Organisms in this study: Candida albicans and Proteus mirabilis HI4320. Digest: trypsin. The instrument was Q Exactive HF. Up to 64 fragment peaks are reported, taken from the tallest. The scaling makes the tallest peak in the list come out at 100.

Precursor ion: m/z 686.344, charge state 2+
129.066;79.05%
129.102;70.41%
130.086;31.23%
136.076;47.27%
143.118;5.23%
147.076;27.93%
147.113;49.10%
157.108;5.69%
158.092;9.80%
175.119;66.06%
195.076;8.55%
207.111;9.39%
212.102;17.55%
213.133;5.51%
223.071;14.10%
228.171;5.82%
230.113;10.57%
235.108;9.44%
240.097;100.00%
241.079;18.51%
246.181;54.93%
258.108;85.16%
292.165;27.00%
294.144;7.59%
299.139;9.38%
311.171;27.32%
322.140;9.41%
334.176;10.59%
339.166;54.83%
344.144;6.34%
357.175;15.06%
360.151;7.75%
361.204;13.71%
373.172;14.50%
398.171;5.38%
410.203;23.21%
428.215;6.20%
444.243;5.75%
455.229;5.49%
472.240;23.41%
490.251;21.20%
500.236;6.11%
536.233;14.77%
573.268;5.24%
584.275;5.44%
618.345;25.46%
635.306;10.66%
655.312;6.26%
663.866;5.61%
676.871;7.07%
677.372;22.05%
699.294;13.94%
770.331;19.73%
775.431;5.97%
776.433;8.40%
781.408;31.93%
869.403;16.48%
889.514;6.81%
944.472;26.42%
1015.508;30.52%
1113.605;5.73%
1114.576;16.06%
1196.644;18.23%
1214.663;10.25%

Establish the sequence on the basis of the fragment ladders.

The precursor at m/z 686.344 with charge 2+ has a neutral mass of 1370.673 Da.

Beginning at water plus a proton (19.018), read the y ions from the C-terminus:
y1 147.113: +128.095 = K
y2 246.181: +99.068 = V
y3 361.204: +115.023 = D
y4 490.251: +129.047 = E
y5 618.345: +128.094 = K
y6 781.408: +163.063 = Y
y7 944.472: +163.064 = Y
y8 1015.508: +71.036 = A
y9 1114.576: +99.068 = V
Subtracting the last y ion from MH+: 257.10 = possibly A + W, or E + Q

b-ion ladder, read starting at the N-terminus, from a single proton (1.007):
b2 258.108: +257.101 = possibly A + W, or C(+57.02) + P, or E + Q
b3 357.175: +99.067 = V
b4 428.215: +71.040 = A

Partial sequence: <257.101>VAYYKEDVK.

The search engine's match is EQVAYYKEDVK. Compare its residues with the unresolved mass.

257.101 = EQ (calculated 257.101)
Calculated mass 1370.672 Da; observed 1370.673 Da.

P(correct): 99%
Peak identities: 129.102 y1-H2O, 130.086 y1-NH3, 136.076 imm(Y), 147.113 y1, 207.111 int(AY-CO), 228.171 y2-H2O, 230.113 a2, 235.108 int(AY), 240.097 b2-H2O, 241.079 b2-NH3, 246.181 y2, 258.108 b2, 292.165 int(YK), 334.176 int(VAY), 339.166 b3-H2O, 344.144 int(EDV), 357.175 b3, 361.204 y3, 373.172 int(KED), 398.171 int(AYY), 410.203 b4-H2O, 428.215 b4, 455.229 int(YYK), 472.240 y4-H2O, 490.251 y4, 536.233 int(YKED), 573.268 b5-H2O, 584.275 int(YYKE), 618.345 y5, 781.408 y6, 944.472 y7, 1015.508 y8, 1114.576 y9